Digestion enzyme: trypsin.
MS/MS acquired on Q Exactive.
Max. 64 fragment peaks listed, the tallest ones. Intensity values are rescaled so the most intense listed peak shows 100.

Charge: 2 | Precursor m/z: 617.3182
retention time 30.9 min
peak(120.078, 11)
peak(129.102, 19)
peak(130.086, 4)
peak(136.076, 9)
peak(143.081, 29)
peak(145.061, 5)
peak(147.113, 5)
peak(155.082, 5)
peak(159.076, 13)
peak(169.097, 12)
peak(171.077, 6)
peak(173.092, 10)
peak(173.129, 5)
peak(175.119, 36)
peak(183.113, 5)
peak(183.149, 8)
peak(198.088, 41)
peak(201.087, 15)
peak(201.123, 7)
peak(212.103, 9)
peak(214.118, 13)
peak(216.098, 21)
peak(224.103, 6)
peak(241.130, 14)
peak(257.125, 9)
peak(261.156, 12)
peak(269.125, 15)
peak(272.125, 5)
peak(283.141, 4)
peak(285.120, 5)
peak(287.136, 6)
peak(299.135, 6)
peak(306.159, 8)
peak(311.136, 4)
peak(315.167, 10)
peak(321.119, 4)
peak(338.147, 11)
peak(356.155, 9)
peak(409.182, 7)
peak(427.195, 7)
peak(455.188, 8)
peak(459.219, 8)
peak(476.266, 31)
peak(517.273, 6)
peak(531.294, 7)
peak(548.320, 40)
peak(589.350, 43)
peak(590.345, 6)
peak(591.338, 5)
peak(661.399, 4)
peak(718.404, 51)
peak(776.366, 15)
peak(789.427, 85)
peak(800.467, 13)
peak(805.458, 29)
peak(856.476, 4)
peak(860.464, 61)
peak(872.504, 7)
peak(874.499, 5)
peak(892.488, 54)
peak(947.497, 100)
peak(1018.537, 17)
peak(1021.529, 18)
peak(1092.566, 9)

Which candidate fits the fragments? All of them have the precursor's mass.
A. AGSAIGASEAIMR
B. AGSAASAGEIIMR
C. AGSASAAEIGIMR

C, that is, AGSASAAEIGIMR. Matches (b and y ions) = 6 for A, 8 for B and 10 for C.

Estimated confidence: 99%
Ions assigned: 143.081 is internal AA; 145.061 is internal GS; 159.076 is internal SA; 173.092 is internal AE-CO; 175.119 is y1; 198.088 is b3-H2O; 201.087 is internal AE; 216.098 is b3; 269.125 is b4-H2O; 272.125 is internal AAE; 287.136 is b4; 306.159 is y2; 356.155 is b5-H2O; 427.195 is b6-H2O; 476.266 is y4; 589.350 is y5; 789.427 is y7; 860.464 is y8; 947.497 is y9; 1018.537 is y10